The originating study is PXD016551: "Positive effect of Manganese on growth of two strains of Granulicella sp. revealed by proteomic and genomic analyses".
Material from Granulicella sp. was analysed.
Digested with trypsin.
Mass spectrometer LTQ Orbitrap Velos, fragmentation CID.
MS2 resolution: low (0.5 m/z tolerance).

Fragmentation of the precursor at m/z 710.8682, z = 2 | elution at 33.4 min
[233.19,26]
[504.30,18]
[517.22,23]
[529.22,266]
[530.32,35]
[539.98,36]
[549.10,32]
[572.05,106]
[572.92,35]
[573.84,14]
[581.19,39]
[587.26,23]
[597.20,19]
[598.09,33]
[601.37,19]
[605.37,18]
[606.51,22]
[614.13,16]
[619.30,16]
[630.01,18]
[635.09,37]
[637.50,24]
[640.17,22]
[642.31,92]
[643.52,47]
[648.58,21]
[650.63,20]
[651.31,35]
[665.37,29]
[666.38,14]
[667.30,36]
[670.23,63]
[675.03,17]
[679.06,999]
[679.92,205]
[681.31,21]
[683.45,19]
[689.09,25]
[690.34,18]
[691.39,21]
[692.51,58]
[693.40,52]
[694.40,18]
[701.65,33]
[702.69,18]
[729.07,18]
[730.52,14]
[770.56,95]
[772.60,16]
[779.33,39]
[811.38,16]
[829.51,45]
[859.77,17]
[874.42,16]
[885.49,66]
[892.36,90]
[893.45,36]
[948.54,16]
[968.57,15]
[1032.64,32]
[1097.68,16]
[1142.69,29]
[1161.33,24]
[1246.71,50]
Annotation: [(233.19, "a2"), (529.22, "y4"), (530.32, "y4 13C"), (572.05, "y9-18(2+)"), (637.50, "y10(2+)"), (642.31, "y5"), (651.31, "b5"), (770.56, "y6"), (779.33, "b6"), (885.49, "y7"), (892.36, "b7"), (893.45, "b7 13C"), (1032.64, "y8"), (1142.69, "y9-18"), (1246.71, "b10")]
Candidates:
1. FLQM[Oxidation]DKLPQER, 0.99
PTMs: oxidation on M4; Formula: C62H101N17O19S; Calculated monoisotopic mass: 1419.7180 Da; Mass error: +2.7 ppm; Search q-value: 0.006; Neutral mass: 1419.722 Da; Order not fixed by the main ion series: L2-Q3, P8-E10